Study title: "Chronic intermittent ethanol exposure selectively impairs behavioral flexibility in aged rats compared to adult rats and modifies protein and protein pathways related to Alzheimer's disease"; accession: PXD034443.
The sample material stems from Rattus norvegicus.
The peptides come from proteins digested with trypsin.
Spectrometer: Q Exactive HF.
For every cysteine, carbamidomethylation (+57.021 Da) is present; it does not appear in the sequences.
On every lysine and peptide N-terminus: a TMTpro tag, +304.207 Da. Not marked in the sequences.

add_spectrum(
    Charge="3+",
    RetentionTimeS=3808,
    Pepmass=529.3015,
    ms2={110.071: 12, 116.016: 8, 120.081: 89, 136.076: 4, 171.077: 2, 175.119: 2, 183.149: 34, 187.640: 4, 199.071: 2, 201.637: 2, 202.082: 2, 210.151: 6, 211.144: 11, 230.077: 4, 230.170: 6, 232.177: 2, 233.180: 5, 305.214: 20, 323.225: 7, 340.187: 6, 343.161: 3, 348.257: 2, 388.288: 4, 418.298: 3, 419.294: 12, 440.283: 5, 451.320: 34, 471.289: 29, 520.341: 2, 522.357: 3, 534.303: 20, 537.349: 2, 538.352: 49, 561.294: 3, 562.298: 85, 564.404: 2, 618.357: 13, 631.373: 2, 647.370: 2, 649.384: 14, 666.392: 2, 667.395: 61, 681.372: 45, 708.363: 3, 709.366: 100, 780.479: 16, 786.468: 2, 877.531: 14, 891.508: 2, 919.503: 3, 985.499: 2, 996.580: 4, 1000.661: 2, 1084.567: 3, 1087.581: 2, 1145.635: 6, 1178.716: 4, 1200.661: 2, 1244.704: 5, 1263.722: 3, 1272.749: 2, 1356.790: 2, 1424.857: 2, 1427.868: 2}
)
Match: PCFPIESK
Probability: 0.99
Mods: only the fixed ones
Chemical formula: C60[13C]14H118N12[15N]4O19S
Theoretical neutral mass: 1584.8831 Da
Precursor error: -0.3 ppm
Intensity explained: 75%
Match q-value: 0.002
Specificity: one end was not made by the enzyme
Order not shown by the fragments: P1-C2
Assignments:
Imm-F	120.081
PI-CO internal	183.149
PI internal	211.144
whole tag	305.214
PIE internal	340.187
y1	451.320
y2-H2O	520.341
a2	534.303
y2	538.352
b2	562.298
y3-H2O	649.384
y3	667.395
a3	681.372
b3	709.366
y4	780.479
y5	877.531
a5	891.508
b5	919.503